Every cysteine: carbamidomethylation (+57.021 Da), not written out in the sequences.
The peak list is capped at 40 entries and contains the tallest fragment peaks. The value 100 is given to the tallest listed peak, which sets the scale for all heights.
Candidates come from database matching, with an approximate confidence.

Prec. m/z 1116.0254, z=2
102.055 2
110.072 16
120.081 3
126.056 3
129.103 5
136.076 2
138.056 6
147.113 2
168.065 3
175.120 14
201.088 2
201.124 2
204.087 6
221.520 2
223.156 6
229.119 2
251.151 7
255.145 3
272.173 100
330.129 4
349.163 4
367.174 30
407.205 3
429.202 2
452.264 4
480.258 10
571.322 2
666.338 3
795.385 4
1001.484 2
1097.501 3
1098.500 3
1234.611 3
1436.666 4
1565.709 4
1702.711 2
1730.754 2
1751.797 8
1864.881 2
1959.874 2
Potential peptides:
- TQHIWESDSNEFSVIADPR (prob. 99%)
Modifications: none | Precursor error: +3.2 ppm | Explained intensity: 81% | Protein: Endoplasmin (HSP90B1, P14625) | Location: 219-237 | Species: Homo sapiens | Order taken from the database: T1-H3, S7-D8, S9-V14, I15-D17
Interpreted peaks:
102.055 2 imm. E
110.072 16 imm. H
120.081 3 imm. F
126.056 3 ?
129.103 5 ?
136.076 2 ?
138.056 6 ?
147.113 2 ?
168.065 3 ?
175.120 14 y1
201.088 2 ?
201.124 2 ?
204.087 6 ?
221.520 2 ?
223.156 6 int(HI-CO)
229.119 2 ?
251.151 7 int(HI)
255.145 3 y2-NH3
272.173 100 y2
330.129 4 ?
349.163 4 b3-H2O
367.174 30 b3
407.205 3 ?
429.202 2 ?
452.264 4 a4
480.258 10 b4
571.322 2 y5
666.338 3 b5
795.385 4 b6
1001.484 2 ?
1097.501 3 ?
1098.500 3 ?
1234.611 3 y11
1436.666 4 y13
1565.709 4 y14
1702.711 2 ?
1730.754 2 ?
1751.797 8 y15
1864.881 2 y16
1959.874 2 b17

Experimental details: The sample is from Homo sapiens. Experimental condition: material: liver tissue; method: LC-MS/MS, Q Exactive HF. Fragmentation technique: HCD.